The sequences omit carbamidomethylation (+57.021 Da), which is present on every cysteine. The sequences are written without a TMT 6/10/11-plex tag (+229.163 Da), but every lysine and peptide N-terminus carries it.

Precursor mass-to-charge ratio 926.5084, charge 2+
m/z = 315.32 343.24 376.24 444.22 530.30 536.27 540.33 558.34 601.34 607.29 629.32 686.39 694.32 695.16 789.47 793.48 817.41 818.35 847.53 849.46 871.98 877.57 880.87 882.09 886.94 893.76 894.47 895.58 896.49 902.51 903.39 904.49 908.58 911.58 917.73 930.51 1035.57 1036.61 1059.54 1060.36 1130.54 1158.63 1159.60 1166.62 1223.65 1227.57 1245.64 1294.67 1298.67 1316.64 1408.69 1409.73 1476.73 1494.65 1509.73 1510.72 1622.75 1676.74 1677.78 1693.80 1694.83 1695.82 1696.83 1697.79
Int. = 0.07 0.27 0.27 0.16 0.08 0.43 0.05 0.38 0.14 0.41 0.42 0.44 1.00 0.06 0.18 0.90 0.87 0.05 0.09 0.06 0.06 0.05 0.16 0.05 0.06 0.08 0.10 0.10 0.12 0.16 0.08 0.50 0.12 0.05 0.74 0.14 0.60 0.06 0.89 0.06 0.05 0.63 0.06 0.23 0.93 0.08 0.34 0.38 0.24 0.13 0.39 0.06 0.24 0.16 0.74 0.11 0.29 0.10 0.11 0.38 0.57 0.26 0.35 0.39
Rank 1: LTNAGMLEVSACK
Assignment confidence: almost certain
PTMs: only the fixed ones | Elemental formula: C73[13C]8H140N18[15N]2O24S2 | Theoretical neutral mass: 1851.0000 Da | Error: +1.2 ppm | Matched intensity: 76% | Bond coverage: 12 of 12 | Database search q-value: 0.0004 | Taxon: Homo sapiens | Residues whose order the peaks leave open: none
Identified fragments: a_1 315.32; b_1 343.24; y_1 376.24; b_2 444.22; a_3 530.30; y_2 536.27; b_3-H2O 540.33; b_3 558.34; a_4 601.34; y_3 607.29; b_4 629.32; b_5 686.39; y_4 694.32; y_4 iso1 695.16; a_6 789.47; y_5 793.48; b_6 817.41; b_6 iso1 818.35; a_7 902.51; precursor-H2O 2+ 917.73; b_7 930.51; y_7 1035.57; y_7 iso1 1036.61; b_8 1059.54; b_8 iso1 1060.36; a_9 1130.54; b_9 1158.63; b_9 iso1 1159.60; y_8 1166.62; y_9 1223.65; b_10-H2O 1227.57; b_10 1245.64; y_10 1294.67; b_11-H2O 1298.67; b_11 1316.64; y_11 1408.69; y_11 iso1 1409.73; b_12 1476.73; y_12 1509.73; y_12 iso1 1510.72

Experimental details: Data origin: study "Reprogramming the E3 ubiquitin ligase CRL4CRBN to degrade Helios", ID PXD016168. The sample was sourced from Homo sapiens. Experimental condition: run type: fraction series; strain: Jurkat; material: cells; health: T-cell acute lymphoblastic leukemia cell line; time: 4 hours; tmt channels: vehicle (DMSO) x3, ALV1 1 µM, ALV2 1 µM; fraction: 2. Digestion enzyme: trypsin. MS instrument: Orbitrap Fusion Lumos | fragmentation: CID. Expect fragment mass errors of up to 0.5 m/z.